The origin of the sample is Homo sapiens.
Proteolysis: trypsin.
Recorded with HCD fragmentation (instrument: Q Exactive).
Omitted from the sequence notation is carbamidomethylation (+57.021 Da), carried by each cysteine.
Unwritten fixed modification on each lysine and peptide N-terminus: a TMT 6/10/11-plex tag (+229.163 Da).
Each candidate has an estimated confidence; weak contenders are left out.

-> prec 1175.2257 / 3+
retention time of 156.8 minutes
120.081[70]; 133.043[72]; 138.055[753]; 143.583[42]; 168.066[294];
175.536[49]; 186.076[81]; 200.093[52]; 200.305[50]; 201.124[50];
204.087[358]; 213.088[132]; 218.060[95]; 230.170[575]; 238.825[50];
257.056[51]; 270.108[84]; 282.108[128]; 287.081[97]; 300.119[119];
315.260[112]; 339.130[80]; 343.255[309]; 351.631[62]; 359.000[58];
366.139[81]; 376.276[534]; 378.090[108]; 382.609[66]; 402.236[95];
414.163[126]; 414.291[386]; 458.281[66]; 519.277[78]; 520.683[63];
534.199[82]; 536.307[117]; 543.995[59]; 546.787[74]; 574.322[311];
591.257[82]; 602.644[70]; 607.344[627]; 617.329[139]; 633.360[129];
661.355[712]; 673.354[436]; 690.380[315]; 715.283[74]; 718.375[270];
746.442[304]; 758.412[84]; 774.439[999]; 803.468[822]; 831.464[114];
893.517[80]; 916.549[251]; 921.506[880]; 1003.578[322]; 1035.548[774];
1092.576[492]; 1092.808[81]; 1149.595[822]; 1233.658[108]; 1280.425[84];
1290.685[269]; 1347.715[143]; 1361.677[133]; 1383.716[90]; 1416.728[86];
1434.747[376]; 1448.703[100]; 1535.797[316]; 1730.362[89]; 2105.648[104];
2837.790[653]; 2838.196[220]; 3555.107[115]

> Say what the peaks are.
120.081 -> F immonium, 133.043 -> C(cam) immonium, 201.124 -> int SL, 213.088 -> int PD, 218.060 -> int CG, 230.170 -> intact tag, 270.108 -> int GPD, 282.108 -> int PDS-H2O, 300.119 -> int PDS, 315.260 -> a1, 343.255 -> b1, 376.276 -> y1, 378.090 -> int CGC, 414.291 -> b2, 519.277 -> y2-NH3, 536.307 -> y2, 574.322 -> b3, 607.344 -> y3, 633.360 -> a4, 661.355 -> b4, 690.380 -> y4-CH4SO, 746.442 -> a5, 774.439 -> b5, 803.468 -> y5-CH4SO, 893.517 -> a6, 916.549 -> y6-CH4SO, 921.506 -> b6, 1003.578 -> y7-CH4SO, 1035.548 -> b7, 1092.576 -> b8, 1149.595 -> b9, 1347.715 -> y11-CH4SO, 1361.677 -> b11, 1434.747 -> y12-CH4SO, 1448.703 -> b12, 1535.797 -> y13-CH4SO

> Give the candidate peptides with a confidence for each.
IACSLFNGGPDSCGCVTSGGTESILM[+15.9949]ACK (90%)

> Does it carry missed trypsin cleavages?
Missed cleavages: none.

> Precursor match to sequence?
The computed m/z is 1175.2182; the error is therefore +6.4 ppm.

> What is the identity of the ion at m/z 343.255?
The peak at m/z 343.255 is assigned to b1, which represents the first residue (I), charge 1+.

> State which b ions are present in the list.
b1, b2, b3, b4, b5, b6, b7, b8, b9, b11 and b12.